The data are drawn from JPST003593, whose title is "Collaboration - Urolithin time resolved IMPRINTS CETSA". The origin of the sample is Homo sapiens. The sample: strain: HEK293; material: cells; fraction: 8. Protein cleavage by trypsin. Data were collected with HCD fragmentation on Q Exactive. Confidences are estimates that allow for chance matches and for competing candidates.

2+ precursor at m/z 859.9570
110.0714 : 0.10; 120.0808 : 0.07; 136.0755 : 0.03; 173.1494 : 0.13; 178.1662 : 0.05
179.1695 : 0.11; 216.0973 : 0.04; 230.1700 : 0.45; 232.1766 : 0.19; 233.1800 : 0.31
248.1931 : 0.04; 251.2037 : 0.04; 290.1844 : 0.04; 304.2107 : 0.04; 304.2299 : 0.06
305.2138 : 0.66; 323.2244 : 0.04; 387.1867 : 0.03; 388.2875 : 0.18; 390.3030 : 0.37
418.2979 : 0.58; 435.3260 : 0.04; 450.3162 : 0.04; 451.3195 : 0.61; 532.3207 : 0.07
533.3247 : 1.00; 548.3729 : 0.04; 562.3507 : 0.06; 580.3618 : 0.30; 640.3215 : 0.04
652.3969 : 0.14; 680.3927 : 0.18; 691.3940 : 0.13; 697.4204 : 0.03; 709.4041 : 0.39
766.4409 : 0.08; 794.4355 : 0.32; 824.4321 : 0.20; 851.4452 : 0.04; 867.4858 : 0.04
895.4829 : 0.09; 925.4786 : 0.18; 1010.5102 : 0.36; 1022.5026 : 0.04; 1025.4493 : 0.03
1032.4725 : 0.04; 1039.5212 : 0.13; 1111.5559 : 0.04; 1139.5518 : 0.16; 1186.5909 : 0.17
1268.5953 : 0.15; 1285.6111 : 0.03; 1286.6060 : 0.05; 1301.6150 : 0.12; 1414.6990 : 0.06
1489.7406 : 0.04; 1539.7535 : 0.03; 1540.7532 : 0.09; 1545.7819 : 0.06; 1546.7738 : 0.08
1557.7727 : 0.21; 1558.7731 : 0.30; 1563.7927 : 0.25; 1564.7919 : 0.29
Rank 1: [TMTpro]-LDFNTDEEK[TMTpro] (0.99)
Mods: a TMTpro tag on the N-terminus and a TMTpro tag on K9
Monoisotopic mass: 1717.9020 Da
Mass error: -1.5 ppm
Share of listed intensity explained: 64%
Order not fixed by the main ion series: none
Identified fragments:
  120.08 imm. F
  216.10 int(NT)
  305.21 intact tag
  390.30 a1
  418.30 b1
  451.32 y1
  533.32 b2
  562.35 y2-18
  580.36 y2
  652.40 a3
  680.39 b3
  691.39 y3-18
  709.40 y3
  766.44 a4
  794.44 b4
  824.43 y4
  851.45 p-17^2+
  867.49 a5
  895.48 b5
  925.48 y5
  1010.51 b6
  1022.50 y6-17
  1039.52 y6
  1111.56 a7
  1139.55 b7
  1186.59 y7
  1268.60 b8
  1301.62 y8